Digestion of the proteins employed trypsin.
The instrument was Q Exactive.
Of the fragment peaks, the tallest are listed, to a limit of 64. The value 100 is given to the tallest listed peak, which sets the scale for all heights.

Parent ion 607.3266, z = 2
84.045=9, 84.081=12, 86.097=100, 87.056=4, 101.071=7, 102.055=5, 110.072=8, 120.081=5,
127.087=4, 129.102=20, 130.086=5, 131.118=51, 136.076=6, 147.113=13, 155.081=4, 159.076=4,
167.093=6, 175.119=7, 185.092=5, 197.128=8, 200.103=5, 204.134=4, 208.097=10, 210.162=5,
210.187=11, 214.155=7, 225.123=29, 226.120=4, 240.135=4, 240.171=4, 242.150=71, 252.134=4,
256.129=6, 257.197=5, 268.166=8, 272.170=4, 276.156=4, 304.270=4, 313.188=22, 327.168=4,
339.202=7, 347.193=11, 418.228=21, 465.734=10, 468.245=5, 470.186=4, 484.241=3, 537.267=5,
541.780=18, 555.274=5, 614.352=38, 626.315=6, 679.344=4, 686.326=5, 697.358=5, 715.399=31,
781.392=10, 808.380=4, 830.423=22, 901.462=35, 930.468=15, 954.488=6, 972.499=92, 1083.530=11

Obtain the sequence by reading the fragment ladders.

With m/z 607.3266 and charge 2+, the precursor has a neutral mass of 1212.639 Da.

y series, C-terminal end first, starting from the mass of water plus a proton (19.018):
y1 147.113: +128.095 = K
y2 276.156: +129.043 = E
y3 347.193: +71.037 = A
y4 418.228: +71.035 = A
y6 614.352: +196.124 = possibly P + V
y7 715.399: +101.047 = T
y8 830.423: +115.024 = D
y9 901.462: +71.039 = A
y10 972.499: +71.037 = A
Last y ion to MH+: 241.15 = possibly L/I + Q

Beginning at a proton (1.007), read the b ions from the N-terminus:
b2 242.150: +241.143 = possibly L/I + Q
b3 313.188: +71.038 = A
b(n) 697.358: +384.170 = a gap (residues unknown)

Joining the ladders at b 697.358 and y 614.352: 97.06 = P
Joining the ladders at b 697.358 and y 418.228: 99.07 = V

Combined: <gap 241.143>AADTPVAAEK. These steps give only the mass of each gap.

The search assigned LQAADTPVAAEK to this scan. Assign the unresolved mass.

Gap 241.143 -> LQ (241.143)
The peptide's calculated mass is 1212.635 Da.

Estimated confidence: very high, 99%
Labelled peaks: {"Imm-E-18": 84.045, "Imm-K-17": 84.081, "Imm-L/I": 86.097, "Imm-Q": 101.071, "Imm-E": 102.055, "y1-18": 129.102, "y1-17": 130.086, "y1": 147.113, "internal PV": 197.128, "internal QA": 200.103, "a2": 214.155, "b2-17": 225.123, "b2": 242.150, "internal PVA": 268.166, "y2": 276.156, "b3": 313.188, "internal PVAA": 339.202, "y3": 347.193, "y4": 418.228, "internal PVAAE": 468.245, "y11-18^2+": 541.780, "y6": 614.352, "b7-18": 679.344, "b7": 697.358, "y7": 715.399, "y8": 830.423, "y9": 901.462, "y10-18": 954.488, "y10": 972.499, "y11-17": 1083.530}